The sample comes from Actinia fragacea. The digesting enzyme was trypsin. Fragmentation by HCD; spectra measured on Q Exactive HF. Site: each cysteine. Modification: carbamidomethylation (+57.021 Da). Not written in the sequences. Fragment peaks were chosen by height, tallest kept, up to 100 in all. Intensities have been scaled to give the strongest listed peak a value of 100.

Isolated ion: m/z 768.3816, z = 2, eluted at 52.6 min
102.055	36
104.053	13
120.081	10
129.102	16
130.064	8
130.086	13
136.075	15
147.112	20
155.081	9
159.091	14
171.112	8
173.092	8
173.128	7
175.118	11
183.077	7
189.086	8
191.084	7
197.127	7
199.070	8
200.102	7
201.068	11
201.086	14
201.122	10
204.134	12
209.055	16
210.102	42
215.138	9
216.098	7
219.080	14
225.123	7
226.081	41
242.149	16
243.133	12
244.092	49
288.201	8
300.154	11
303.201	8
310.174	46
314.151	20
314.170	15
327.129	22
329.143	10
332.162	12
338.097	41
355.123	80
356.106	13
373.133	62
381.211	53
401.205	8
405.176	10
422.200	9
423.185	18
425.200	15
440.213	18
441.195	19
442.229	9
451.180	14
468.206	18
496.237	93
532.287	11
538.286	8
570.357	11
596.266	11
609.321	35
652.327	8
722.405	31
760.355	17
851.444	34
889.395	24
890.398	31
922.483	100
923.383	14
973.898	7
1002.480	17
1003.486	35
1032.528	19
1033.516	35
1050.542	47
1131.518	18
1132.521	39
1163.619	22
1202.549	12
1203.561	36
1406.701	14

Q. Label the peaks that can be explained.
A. y1 +K at 147.112 | y2 +Y at 310.174 | y3 +A at 381.211 | y4 +N(deam) at 496.237 | y5 +L at 609.321 | y6 +L at 722.405 | y7 +E at 851.444 | y8 +A at 922.483 | y9 +Q at 1050.542 | y10 +L at 1163.619 | y12 +NE at 1406.701 | b2 +EN at 244.092 | b3 +E at 373.133 | y1-H2O at 129.102 | y1-NH3 at 130.086 | y9-H2O at 1032.528 | y9-NH3 at 1033.516 | b2-H2O at 226.081 | b3-H2O at 355.123 | b3-NH3 at 356.106 | b4-H2O at 468.206 | b5-H2O at 596.266 | a1 at 102.055 | a2 at 216.098 | int. AE-CO at 173.092 | int. AE-H2O at 183.077 | int. QA at 200.102 | int. AE at 201.086 | int. EL-CO at 215.138 | int. EL-H2O at 225.123 | int. LQ at 242.149 | int. EL at 243.133 | int. LN(deam)A at 300.154 | int. AEL at 314.170 | int. QAE at 329.143 | int. ELQA at 442.229 | imm. Y at 136.075

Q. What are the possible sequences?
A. ENELQAELLN(deam)AYK
Conf.: 99%

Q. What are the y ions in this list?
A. y1, y2, y3, y4, y5, y6, y7, y8, y9, y10 and y12.

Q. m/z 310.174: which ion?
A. It is y2 at m/z 310.174: the last 2 residues (YK), charge 1+.